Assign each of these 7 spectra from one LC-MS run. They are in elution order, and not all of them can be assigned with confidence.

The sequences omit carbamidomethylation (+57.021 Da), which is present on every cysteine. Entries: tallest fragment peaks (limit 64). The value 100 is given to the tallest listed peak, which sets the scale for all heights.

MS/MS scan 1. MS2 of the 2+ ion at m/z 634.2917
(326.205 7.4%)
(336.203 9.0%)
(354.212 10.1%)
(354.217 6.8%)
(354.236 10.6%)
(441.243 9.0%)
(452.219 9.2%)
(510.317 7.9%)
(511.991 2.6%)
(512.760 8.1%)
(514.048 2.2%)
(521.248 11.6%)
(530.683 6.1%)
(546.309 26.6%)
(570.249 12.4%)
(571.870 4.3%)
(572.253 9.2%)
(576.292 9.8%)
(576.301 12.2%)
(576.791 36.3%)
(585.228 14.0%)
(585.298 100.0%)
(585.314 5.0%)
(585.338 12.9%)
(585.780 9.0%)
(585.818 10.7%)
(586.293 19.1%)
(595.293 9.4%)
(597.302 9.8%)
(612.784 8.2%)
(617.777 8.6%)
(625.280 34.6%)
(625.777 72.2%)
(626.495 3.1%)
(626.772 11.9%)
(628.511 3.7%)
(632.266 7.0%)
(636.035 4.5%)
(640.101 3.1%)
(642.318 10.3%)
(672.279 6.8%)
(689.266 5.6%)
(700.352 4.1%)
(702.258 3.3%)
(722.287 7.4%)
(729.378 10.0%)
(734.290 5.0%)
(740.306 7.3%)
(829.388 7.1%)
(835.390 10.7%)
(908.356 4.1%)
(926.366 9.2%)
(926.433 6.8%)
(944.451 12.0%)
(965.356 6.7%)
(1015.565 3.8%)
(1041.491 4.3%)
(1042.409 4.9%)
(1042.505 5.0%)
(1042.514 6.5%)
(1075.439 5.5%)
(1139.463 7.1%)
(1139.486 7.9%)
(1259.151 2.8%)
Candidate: KPQSSS[+79.9663]TEPAR
Confidence in the match: 65%
Alternative assignments: KPQSSST[+79.9663]EPAR - 25%; KPQSS[+79.9663]STEPAR - 10%
Same sequence; the site is what is uncertain.
Protein's organism: Homo sapiens
Fragment matches (top candidate):
y6: 740.31
y9: 1042.41
y10: 1139.46
y10^2: 570.25
b3: 354.21
b4: 441.24
y6-H3PO4: 642.32
y6-H2O: 722.29
y9-H3PO4: 944.45
y10-H3PO4: 1041.49
y10-H3PO4^2: 521.25
b3-H2O: 336.20
b6-H3PO4: 597.30
b10-H2O: 1075.44
precursor-H3PO4^2: 585.30
precursor-H2O^2: 625.28
precursor-NH3^2: 625.78

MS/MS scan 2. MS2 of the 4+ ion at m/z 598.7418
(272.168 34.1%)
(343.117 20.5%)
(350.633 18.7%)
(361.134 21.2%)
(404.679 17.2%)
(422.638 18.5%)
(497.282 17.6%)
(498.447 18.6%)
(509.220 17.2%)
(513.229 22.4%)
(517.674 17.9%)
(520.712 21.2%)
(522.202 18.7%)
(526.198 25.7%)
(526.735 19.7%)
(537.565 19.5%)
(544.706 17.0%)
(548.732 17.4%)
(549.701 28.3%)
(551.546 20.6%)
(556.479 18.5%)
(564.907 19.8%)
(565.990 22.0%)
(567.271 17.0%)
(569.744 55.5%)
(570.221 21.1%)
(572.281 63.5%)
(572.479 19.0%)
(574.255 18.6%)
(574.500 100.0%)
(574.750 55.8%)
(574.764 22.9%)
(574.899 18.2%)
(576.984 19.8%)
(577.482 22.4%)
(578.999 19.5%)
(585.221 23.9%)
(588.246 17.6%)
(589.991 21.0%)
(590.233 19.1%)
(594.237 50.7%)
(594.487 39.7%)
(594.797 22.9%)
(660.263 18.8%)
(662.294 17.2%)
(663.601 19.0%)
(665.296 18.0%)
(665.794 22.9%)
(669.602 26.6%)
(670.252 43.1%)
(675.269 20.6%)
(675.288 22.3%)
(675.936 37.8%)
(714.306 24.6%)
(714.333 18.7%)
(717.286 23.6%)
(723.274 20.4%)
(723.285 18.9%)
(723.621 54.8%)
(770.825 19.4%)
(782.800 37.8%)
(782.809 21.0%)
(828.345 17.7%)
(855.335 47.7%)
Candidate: SHSDASVGSHSSTESEHGSSS[+79.9663]PR
Confidence in the match: 60%
Alternative assignments: SHSDASVGSHSSTESEHGSS[+79.9663]SPR - 25%
Same sequence; the site is what is uncertain.
Protein's organism: Homo sapiens
Fragment matches (top candidate):
y2: 272.17
y4: 526.20
y6: 670.25
y14^2: 782.81
y14^3: 522.20
y16^3: 570.22
y21^3: 723.29
y22^4: 576.98
b6: 585.22
b9: 828.35
b17^3: 574.90
y6-H3PO4: 572.28
precursor-H2O^4: 594.24
precursor-NH3^4: 594.49
internal SDAS: 361.13

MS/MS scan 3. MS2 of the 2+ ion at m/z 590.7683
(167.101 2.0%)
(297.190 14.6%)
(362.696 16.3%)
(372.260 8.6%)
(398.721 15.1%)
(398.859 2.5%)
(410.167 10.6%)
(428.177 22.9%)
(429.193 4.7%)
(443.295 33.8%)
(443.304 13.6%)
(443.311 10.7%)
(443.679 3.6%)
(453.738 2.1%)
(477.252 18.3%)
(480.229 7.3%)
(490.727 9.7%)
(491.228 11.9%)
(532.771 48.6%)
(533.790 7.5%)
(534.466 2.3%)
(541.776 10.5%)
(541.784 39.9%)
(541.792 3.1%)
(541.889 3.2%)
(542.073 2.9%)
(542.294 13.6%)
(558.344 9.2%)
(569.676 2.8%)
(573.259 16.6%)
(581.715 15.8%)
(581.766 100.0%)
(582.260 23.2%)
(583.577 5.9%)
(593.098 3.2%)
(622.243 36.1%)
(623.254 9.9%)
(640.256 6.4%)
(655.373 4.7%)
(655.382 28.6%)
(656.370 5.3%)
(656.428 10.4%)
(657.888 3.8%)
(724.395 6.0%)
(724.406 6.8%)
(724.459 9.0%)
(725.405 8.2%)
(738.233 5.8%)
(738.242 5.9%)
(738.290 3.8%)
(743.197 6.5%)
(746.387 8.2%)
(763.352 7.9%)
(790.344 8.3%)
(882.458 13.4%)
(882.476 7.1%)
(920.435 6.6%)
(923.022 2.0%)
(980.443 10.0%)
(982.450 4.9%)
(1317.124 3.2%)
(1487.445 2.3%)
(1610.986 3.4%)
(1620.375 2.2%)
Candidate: EASAS[+79.9663]PDPAKK
Confidence in the match: 95%
Alternative assignments: nothing close
Molecular formula: C46H78N13O21P; Protein's organism: Homo sapiens; Stretches of unproven order: E1-A2, S3-S5, P6-D7, P8-K11
Fragment matches:
y4: 443.30
y6: 655.37
y9: 980.44
y9^2: 490.73
b7: 738.23
y7-H3PO4: 724.40
y7-H3PO4^2: 362.70
y9-H3PO4: 882.48
y10-H3PO4^2: 477.25
b5-H3PO4: 428.18
b7-H3PO4: 640.26
precursor-H3PO4^2: 541.78
precursor-H2O^2: 581.77
precursor-NH3^2: 582.26
internal PAK: 297.19
y9^2 M+1: 491.23

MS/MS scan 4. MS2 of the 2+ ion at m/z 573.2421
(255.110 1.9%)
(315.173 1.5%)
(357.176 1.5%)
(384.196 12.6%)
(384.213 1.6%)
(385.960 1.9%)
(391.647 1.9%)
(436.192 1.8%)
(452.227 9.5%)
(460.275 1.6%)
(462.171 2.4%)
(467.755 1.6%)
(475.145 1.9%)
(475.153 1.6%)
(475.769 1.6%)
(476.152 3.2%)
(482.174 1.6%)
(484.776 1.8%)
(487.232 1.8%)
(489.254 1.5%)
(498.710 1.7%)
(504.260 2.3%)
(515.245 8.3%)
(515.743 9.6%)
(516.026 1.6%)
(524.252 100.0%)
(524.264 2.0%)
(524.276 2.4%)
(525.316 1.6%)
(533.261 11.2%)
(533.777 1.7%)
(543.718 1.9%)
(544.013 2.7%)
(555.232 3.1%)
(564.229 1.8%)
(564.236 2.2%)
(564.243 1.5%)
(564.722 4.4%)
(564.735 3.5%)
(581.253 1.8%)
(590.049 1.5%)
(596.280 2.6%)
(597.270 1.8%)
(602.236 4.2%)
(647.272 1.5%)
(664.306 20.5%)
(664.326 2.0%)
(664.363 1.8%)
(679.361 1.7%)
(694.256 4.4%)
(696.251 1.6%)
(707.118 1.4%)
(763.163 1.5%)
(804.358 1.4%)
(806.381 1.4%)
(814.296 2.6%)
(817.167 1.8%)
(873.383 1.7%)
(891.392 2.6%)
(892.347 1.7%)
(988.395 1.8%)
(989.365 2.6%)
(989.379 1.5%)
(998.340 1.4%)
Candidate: RSAS[+79.9663]PDYNR
Confidence in the match: 98%
Alternative assignments: nothing close
Molecular formula: C43H69N16O19P; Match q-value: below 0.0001; Protein's organism: Homo sapiens; Stretches of unproven order: S2-A3, P5-D6, Y7-R9
Fragment matches:
y3: 452.23
y5: 664.31
y8: 989.38
b3: 315.17
b4: 482.17
b6: 694.26
y5-NH3: 647.27
y7-H3PO4: 804.36
y8-H3PO4: 891.39
b4-H3PO4: 384.20
b6-H3PO4: 596.28
b8-H3PO4: 873.38
precursor-H3PO4^2: 524.25
precursor-H2O^2: 564.24
precursor-NH3^2: 564.72

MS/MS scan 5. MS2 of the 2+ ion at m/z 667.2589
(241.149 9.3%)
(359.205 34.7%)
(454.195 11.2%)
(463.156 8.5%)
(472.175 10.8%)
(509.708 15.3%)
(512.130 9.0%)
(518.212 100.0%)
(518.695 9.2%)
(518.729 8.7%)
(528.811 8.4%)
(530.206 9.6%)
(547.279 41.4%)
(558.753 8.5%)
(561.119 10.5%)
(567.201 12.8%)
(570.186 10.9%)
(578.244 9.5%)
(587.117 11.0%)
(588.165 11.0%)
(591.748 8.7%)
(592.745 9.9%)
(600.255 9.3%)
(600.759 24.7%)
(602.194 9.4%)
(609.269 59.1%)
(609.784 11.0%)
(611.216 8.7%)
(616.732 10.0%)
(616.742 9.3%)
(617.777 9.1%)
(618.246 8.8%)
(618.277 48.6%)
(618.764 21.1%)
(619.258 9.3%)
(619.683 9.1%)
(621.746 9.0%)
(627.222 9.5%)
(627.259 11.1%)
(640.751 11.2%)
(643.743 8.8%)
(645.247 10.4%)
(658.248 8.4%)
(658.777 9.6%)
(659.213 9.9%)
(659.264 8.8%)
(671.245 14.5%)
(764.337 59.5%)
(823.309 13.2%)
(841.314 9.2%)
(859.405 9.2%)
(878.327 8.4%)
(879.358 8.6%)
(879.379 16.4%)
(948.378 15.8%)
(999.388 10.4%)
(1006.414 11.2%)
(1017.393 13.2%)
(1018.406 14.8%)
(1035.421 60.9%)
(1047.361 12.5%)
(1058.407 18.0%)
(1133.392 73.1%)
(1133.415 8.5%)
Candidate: TVSS[+79.9663]DGCSTPSR
Confidence in the match: 95%
Alternative assignments: nothing close
Molecular formula: C47H81N16O25PS; Protein's organism: Homo sapiens; Stretches of unproven order: S3-S4, G6-C7, S8-T9, P10-R12
Fragment matches:
y3: 359.21
y5: 547.28
y7: 764.34
y8: 879.36
y10: 1133.39
y10^2: 567.20
y11^2: 616.73
b5: 570.19
y9-H3PO4: 948.38
y10-H3PO4: 1035.42
y10-H3PO4^2: 518.21
precursor-H3PO4^2: 618.28
precursor-H2O^2: 658.25

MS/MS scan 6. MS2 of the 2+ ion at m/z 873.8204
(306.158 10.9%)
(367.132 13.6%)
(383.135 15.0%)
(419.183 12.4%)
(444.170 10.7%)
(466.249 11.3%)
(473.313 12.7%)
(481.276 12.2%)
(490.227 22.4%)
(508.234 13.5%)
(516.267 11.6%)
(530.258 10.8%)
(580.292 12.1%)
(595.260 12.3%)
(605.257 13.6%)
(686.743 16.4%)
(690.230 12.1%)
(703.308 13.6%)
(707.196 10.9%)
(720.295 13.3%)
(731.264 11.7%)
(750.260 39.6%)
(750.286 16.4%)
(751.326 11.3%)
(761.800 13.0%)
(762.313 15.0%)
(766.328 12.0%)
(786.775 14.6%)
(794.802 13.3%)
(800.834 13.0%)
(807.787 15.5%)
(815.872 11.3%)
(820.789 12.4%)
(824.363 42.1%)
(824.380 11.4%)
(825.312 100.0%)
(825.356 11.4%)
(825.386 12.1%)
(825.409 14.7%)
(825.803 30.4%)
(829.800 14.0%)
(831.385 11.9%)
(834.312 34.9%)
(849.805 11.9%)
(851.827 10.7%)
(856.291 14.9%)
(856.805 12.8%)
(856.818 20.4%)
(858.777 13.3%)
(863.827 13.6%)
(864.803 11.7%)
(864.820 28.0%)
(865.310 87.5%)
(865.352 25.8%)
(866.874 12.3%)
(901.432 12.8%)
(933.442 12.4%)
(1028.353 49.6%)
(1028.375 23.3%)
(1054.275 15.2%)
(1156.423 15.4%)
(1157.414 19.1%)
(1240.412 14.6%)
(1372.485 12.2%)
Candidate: ASESSEQDYY[+79.9663]SNMR
Confidence in the match: 95%
Alternative assignments: nothing close
Molecular formula: C67H100N19O32PS; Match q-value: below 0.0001; Protein's organism: Homo sapiens; Stretches of unproven order: A1-S4, S5-E6, S11-N12, M13-R14
Fragment matches:
y2: 306.16
y5: 750.26
y7: 1028.35
y8: 1156.42
y10: 1372.49
y10^2: 686.74
b8: 834.31
b10: 1240.41
y13-NH3^2: 829.80
b5-H2O: 444.17
precursor-H2O^2: 864.82
precursor-NH3^2: 865.31

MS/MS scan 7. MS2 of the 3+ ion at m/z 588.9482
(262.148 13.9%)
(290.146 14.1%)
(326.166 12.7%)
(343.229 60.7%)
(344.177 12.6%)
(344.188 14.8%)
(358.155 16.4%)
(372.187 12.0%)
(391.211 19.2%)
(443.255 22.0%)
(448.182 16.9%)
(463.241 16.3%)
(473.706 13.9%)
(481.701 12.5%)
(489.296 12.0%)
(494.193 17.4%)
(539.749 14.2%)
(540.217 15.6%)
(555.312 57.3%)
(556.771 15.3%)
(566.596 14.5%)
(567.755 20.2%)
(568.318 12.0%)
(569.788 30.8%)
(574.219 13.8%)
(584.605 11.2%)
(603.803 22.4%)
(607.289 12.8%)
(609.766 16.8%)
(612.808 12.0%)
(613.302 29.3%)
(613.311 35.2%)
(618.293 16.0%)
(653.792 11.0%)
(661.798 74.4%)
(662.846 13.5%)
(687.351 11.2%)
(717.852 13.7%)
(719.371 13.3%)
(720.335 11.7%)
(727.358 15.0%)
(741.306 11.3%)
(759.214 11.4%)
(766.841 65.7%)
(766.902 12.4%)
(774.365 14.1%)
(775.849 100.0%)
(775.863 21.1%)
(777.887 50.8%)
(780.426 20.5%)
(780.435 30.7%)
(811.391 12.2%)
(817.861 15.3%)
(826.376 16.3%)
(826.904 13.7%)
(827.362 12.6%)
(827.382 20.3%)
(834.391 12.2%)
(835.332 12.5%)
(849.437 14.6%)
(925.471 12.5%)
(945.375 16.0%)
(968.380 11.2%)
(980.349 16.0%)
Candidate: ITEVSCKS[+79.9663]PQPDPVK
Confidence in the match: 95%
Alternative assignments: nothing close
Molecular formula: C72H122N19O28PS; Protein's organism: Homo sapiens; Stretches of unproven order: S5-S8, P9-Q10, P11-D12, P13-K15
Fragment matches:
y3: 343.23
y5: 555.31
y7: 780.43
y11^2: 661.80
y13^2: 775.85
y14^2: 826.38
b3: 344.18
b4: 443.26
y8-H3PO4: 849.44
y10-NH3^2: 609.77
y11-H3PO4^2: 612.81
y13-H2O^2: 766.84
y14-NH3^2: 817.86
b3-H2O: 326.17
b8-NH3: 968.38
b10-H3PO4^2: 556.77

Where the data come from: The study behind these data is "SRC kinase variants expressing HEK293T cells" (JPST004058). Source species: Homo sapiens. Protein cleavage by trypsin.